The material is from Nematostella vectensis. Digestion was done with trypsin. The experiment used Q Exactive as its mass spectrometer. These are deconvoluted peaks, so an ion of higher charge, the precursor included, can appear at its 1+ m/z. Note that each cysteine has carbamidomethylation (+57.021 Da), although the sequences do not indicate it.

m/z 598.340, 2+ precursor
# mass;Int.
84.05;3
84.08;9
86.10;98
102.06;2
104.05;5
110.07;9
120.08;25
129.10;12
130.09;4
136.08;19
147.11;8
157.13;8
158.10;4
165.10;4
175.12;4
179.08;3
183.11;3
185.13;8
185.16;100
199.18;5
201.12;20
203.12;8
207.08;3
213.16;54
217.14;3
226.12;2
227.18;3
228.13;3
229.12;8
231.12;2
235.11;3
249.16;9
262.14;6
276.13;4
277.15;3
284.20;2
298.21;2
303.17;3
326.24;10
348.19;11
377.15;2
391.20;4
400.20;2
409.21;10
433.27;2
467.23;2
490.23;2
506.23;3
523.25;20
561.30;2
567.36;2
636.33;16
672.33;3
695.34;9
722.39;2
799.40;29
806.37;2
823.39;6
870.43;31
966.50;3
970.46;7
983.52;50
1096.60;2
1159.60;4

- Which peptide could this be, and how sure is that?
  VILAYLNFDK [confident]

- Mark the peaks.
  84.08 = imm K-17, 86.10 = imm L/I, 120.08 = imm F, 129.10 = y(1)-18, 130.09 = y(1)-17, 136.08 = imm Y, 147.11 = y(1), 157.13 = internal LA-28, 185.13 = internal LA, 185.16 = a(2), 199.18 = internal IL-28, 213.16 = b(2), 227.18 = internal IL, 228.13 = internal LN, 235.11 = internal AY, 249.16 = internal YL-28, 262.14 = y(2), 277.15 = internal YL, 298.21 = internal ILA, 326.24 = b(3), 348.19 = internal LAY, 377.15 = internal NFD, 391.20 = y(3)-18, 400.20 = y(6)^2+, 409.21 = y(3), 490.23 = internal LNFD, 506.23 = y(4)-17, 523.25 = y(4), 636.33 = y(5), 799.40 = y(6), 870.43 = y(7), 966.50 = y(8)-17, 983.52 = y(8), 1096.60 = y(9)

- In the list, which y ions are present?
  y1, y2, y3, y4, y5, y6, y7, y8 and y9.

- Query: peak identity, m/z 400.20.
  The identity of the m/z 400.20 peak is y(6)^2+: the last 6 residues (YLNFDK), charge 2+.